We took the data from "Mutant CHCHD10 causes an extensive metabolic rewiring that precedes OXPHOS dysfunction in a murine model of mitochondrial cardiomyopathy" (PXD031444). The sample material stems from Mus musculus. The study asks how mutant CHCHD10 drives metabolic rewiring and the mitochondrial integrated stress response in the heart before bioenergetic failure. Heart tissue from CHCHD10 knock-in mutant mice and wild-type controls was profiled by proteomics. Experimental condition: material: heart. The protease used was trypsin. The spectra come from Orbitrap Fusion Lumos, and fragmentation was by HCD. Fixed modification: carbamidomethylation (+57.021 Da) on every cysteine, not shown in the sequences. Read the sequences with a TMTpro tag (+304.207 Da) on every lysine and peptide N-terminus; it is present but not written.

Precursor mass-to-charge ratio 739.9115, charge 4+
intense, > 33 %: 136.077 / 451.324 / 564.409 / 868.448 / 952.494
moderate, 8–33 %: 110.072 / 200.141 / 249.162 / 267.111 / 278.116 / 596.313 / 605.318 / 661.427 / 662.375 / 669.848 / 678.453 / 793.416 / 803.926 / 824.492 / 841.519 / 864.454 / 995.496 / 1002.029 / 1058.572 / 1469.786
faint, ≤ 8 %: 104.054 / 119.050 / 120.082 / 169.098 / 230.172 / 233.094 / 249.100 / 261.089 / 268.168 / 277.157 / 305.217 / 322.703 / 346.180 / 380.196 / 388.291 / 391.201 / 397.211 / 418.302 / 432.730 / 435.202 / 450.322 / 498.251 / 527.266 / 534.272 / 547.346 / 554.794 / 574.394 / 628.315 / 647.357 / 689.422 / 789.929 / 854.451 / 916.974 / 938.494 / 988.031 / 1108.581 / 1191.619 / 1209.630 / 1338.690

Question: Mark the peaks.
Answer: y(1) +K (451.324), y(2) +L (564.409), y(3) +N (678.453), y(4) +Y (841.519), b(1) +I (418.302), b(2) +E (547.346), b(3) +D (662.375), b(4) +M (793.416), b(5) +A (864.454), b(6) +M (995.496), b(7) +L (1108.581), b(8) +T (1209.630), b(10) +FL (1469.786), b(11)^2 +H (803.926), b(12)^2 +E (868.448), b(13)^2 +P (916.974), b(14)^2 +A (952.494), b(15)^2 +V (1002.029), b(16)^2 +L (1058.572), y(3)-NH3 (661.427), y(4)-NH3 (824.492), b(8)-H2O (1191.619), b(9)-H2O (1338.690), internal PA (169.098), internal HE-H2O (249.100), internal LY-CO (249.162), internal HE (267.111), internal PAV (268.168), internal LY (277.157), internal YN (278.116), internal LHE (380.196), internal LYN (391.201), internal EPAV (397.211), internal HEPA (435.202), internal FLHE (527.266), immonium M (104.054), immonium H (110.072), immonium F (120.082), immonium Y (136.077), tag ion (305.217)

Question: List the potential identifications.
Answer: IEDMAMLTFLHEPAVLYNLK, 0.99

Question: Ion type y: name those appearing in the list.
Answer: y1, y2, y3 and y4.